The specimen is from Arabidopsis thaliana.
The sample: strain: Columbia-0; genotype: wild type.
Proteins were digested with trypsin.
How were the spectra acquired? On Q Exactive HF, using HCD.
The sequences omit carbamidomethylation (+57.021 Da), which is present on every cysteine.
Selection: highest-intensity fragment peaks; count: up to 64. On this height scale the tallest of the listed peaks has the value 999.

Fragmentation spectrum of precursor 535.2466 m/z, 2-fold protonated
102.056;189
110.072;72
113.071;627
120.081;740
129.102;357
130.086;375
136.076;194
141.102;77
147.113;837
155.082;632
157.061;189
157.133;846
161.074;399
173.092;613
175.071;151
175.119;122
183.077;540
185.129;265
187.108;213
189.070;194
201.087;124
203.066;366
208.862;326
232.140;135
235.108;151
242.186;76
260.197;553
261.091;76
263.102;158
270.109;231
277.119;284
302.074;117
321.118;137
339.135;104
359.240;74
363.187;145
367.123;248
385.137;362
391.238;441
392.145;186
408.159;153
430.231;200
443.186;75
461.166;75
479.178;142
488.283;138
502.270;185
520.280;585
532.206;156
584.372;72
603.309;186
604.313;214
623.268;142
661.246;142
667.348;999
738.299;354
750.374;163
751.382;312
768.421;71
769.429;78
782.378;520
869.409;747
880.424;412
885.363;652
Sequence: EASDFEMLK
Confidence: 99%
Modifications: none
Theoretical neutral mass: 1068.4798 Da
Share of listed intensity explained: 56%
Bond coverage: 7 of 8
Measured neutral mass: 1068.479 Da
Explained peaks: [(667.348, "y5+"), (147.113, "y1+"), (869.409, "y7+"), (120.081, "Imm-F"), (173.092, "a2+"), (520.280, "y4+"), (260.197, "y2+"), (183.077, "b2-H2O+"), (782.378, "y6+"), (391.238, "y3+"), (130.086, "y1-NH3+"), (203.066, "int. SD"), (385.137, "b4-H2O+"), (129.102, "y1-H2O+"), (277.119, "int. FE"), (270.109, "b3-H2O+"), (102.056, "a1+"), (392.145, "int. DFE"), (502.270, "y4-H2O+"), (263.102, "int. DF"), (532.206, "b5-H2O+"), (408.159, "int. FEM"), (175.071, "int. SD-CO"), (235.108, "int. DF-CO"), (479.178, "int. SDFE"), (661.246, "b6-H2O+"), (201.087, "b2+"), (242.186, "y2-H2O+"), (261.091, "int. EM")]